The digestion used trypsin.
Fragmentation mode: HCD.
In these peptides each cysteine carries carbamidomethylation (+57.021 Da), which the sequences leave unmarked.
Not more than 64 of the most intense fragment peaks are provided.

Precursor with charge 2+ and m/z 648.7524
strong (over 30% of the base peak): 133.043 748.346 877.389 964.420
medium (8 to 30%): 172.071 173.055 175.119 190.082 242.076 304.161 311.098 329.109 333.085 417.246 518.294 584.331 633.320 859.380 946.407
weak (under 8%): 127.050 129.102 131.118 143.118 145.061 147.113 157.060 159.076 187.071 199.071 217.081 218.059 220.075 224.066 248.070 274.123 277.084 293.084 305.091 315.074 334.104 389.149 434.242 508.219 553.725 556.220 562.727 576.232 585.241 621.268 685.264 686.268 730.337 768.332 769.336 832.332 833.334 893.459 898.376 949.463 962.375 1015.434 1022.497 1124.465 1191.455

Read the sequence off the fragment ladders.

The precursor at m/z 648.7524 with charge 2+ has a neutral mass of 1295.490 Da.

The y-ion series, read from the C-terminus, with a start of 19.018 (water plus a proton):
y1 175.119: +156.101 = R
y2 304.161: +129.042 = E
y3 417.246: +113.085 = L/I
y4 518.294: +101.048 = T
y5 633.320: +115.026 = D
y6 748.346: +115.026 = D
y7 877.389: +129.043 = E
y8 964.420: +87.031 = S
From the final y ion to the full peptide (MH+): 332.08 = an unread stretch

The b series goes from the N-terminus, and its starting value is a proton (1.007):
b2 173.055: +172.048 = a mass that would fit D + G
b3 333.085: +160.030 = C(+57.02)

These steps get as far as [172.048 Da]CSEDDTLER, leaving the gaps open. L = Leu or Ile.

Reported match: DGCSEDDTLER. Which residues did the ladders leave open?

172.048 Da is DG, whose residues add up to 172.048.
Whole peptide: calculated 1295.494 Da, measured 1295.490.

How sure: high
What each peak is: 133.043 (imm(C(cam))), 145.061 (a2), 173.055 (b2), 175.119 (y1), 199.071 (SE-H2O internal), 217.081 (SE internal), 218.059 (GC internal), 220.075 (CS-CO internal), 248.070 (CS internal), 304.161 (y2), 305.091 (a3), 315.074 (b3-H2O), 333.085 (b3), 417.246 (y3), 518.294 (y4), 553.725 (y9-H2O^2), 562.727 (y9^2), 633.320 (y5), 730.337 (y6-H2O), 748.346 (y6), 859.380 (y7-H2O), 877.389 (y7), 946.407 (y8-H2O), 964.420 (y8)